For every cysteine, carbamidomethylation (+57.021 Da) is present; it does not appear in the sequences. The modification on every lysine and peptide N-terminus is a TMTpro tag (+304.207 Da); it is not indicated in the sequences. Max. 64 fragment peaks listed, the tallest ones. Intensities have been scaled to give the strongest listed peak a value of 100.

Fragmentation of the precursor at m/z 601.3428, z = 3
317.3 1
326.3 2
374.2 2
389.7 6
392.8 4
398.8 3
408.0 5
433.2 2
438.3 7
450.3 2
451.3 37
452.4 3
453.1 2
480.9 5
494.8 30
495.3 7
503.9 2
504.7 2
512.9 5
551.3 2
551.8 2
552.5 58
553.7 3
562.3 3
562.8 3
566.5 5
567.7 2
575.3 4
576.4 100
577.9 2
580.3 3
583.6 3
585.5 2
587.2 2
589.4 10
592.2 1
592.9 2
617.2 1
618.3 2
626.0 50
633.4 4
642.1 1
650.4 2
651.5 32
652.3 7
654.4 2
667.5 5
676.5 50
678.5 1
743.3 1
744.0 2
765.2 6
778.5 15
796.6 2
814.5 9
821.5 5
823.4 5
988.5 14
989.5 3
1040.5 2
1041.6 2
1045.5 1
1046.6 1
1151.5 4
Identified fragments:
- b7^2, 576.4
- y2, 552.5
- b9^2, 676.5
- b8^2, 626.0
- y1, 451.3
- y3, 651.5
- b6^2, 494.8
- b4, 778.5
- b6, 988.5
- y4, 814.5
- b5^2, 438.3
- y3 iso1, 652.3
- y6^2, 512.9
- y1 iso1, 452.4
- b6 iso1, 989.5
- b3, 618.3
- y4-H2O, 796.6
- y7^2, 592.9
Best match: QANCPLYVTK (almost certain)
Error: +0.7 ppm
Source protein: Dihydropyrimidinase-related protein 4 (Dpysl4, O35098)
Protein positions: 245-254
Residues whose order the peaks leave open: Q1-N3

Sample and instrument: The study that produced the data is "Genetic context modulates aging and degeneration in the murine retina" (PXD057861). The sample was taken from Mus musculus. Recorded for this sample: material: retina; mixed conditions: nine mouse strains at 4, 12 and 18 months, both sexes, plus pooled carrier channel. Cleavage enzyme: trypsin. The peptide ions were fragmented by CID; the mass spectrometer was Orbitrap Eclipse. Low-resolution MS/MS; allow 0.5 m/z on fragment masses.